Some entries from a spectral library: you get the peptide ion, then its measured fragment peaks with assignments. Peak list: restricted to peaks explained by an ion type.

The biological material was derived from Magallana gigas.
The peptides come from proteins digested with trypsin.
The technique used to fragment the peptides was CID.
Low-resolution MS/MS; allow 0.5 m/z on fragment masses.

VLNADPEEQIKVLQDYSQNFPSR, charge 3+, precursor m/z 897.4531
359.3 = 12 y3; 506.4 = 5 y4; 513.3 = 6 b5; 620.4 = 5 y5; 748.4 = 4 y6; 791.8 = 6 y13(2+); 827.0 = 11 y21(3+); 835.5 = 10 y7
847.2 = 6 b15(2+); 928.7 = 5 b16(2+); 998.5 = 5 y8; 1036.3 = 5 b18(2+); 1081.4 = 8 y18-NH3(2+) or a10; 1089.9 = 100 y18(2+); 1093.0 = 9 b19(2+); 1113.4 = 7 y9
1147.4 = 41 y19(2+); 1157.8 = 4 b20-H2O(2+); 1158.4 = 11 b20-NH3(2+); 1166.6 = 19 b20(2+); 1183.0 = 18 y20(2+); 1239.6 = 34 y21(2+); 1241.6 = 8 y10; 1242.5 = 4 y10 13C
Probability: 99%

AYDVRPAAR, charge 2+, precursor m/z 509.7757
175.2 = 2 y1; 335.4 = 100 y6(2+); 393.0 = 3 y7(2+); 414.3 = 11 y4; 415.3 = 2 y4 13C; 605.3 = 2 b5; 767.5 = 4 y7-NH3; 768.5 = 1 y7-NH3 13C
844.5 = 4 b8; 845.6 = 1 b8 13C
Probability: 99%

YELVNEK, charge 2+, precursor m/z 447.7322
265.2 = 31 a2; 293.1 = 47 b2; 390.3 = 10 y3; 406.1 = 7 b3; 438.6 = 16 parent-H2O(2+); 489.3 = 18 y4; 490.4 = 4 y4 13C; 505.3 = 3 b4
602.4 = 100 y5; 603.4 = 9 y5 13C
Probability: 99%

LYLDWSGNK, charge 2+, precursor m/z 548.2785
249.2 = 22 a2; 277.1 = 29 b2; 318.1 = 4 y3; 405.3 = 7 y4; 505.1 = 9 b4; 591.3 = 10 y5; 691.3 = 10 b5; 706.5 = 42 y6
707.6 = 16 y6 13C; 778.2 = 4 b6; 819.4 = 100 y7; 820.4 = 22 y7 13C; 982.5 = 5 y8
Probability: 99%